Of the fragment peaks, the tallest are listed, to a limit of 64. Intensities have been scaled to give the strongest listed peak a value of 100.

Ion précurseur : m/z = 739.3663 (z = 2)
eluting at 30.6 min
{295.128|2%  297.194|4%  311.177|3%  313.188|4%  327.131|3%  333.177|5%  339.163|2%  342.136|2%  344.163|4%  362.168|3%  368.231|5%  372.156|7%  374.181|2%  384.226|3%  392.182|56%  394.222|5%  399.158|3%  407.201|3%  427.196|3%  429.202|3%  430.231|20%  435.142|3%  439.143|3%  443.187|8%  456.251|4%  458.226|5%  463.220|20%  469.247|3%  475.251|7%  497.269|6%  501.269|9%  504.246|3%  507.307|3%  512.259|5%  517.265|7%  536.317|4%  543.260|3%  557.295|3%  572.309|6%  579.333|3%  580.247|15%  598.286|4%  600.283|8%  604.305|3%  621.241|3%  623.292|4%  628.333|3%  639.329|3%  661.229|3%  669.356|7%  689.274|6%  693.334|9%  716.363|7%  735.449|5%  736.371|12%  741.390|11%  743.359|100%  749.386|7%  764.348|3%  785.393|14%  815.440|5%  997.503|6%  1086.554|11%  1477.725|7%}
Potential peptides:
  (ac)-ASGNAHIGKHAPEF - 99%
Modified residues: acetylation on the N-terminus; Error: +4.8 ppm; Intensity explained: 34%; Backbone bonds with an ion: 9 of 13; Organism: Camelus dromedarius
Assigned peaks:
{295.128|2%(y2)  297.194|4%(unknown)  311.177|3%(unknown)  313.188|4%(unknown)  327.131|3%(unknown)  333.177|5%(unknown)  339.163|2%(unknown)  342.136|2%(unknown)  344.163|4%(unknown)  362.168|3%(unknown)  368.231|5%(unknown)  372.156|7%(b4)  374.181|2%(unknown)  384.226|3%(unknown)  392.182|56%(y3)  394.222|5%(int. GKHA)  399.158|3%(unknown)  407.201|3%(unknown)  427.196|3%(unknown)  429.202|3%(unknown)  430.231|20%(unknown)  435.142|3%(unknown)  439.143|3%(unknown)  443.187|8%(b5)  456.251|4%(unknown)  458.226|5%(unknown)  463.220|20%(y4)  469.247|3%(unknown)  475.251|7%(unknown)  497.269|6%(unknown)  501.269|9%(unknown)  504.246|3%(unknown)  507.307|3%(unknown)  512.259|5%(unknown)  517.265|7%(unknown)  536.317|4%(unknown)  543.260|3%(unknown)  557.295|3%(unknown)  572.309|6%(unknown)  579.333|3%(unknown)  580.247|15%(b6)  598.286|4%(unknown)  600.283|8%(y5)  604.305|3%(unknown)  621.241|3%(unknown)  623.292|4%(unknown)  628.333|3%(unknown)  639.329|3%(y12^2+)  661.229|3%(unknown)  669.356|7%(unknown)  689.274|6%(unknown)  693.334|9%(b7)  716.363|7%(unknown)  735.449|5%(unknown)  736.371|12%(unknown)  741.390|11%(unknown)  743.359|100%(unknown)  749.386|7%(unknown)  764.348|3%(unknown)  785.393|14%(y7)  815.440|5%(unknown)  997.503|6%(b10-H2O)  1086.554|11%(b11)  1477.725|7%(precursor)}

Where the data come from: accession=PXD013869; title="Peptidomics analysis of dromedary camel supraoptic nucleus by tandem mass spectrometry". Sample source (organism): Camelus dromedarius. Supraoptic nucleus extracted in aqueous 2,5-dihydroxybenzoic acid; extracts pooled by season, fractionated on C18 HPLC (HFBA) every 2 min; selected fractions analysed by nano-LC (PepMap C18, formic acid/acetonitrile) MS/MS on Bruker Impact HD with CaptiveSpray. Conditions of this sample: run type: fraction series; material: supraoptic nucleus; setting: winter; extract: aqueous 2,5-dihydroxybenzoic acid extract, C18 HPLC fraction. The peptides were not produced by a protease digestion step. Data were collected on impact HD.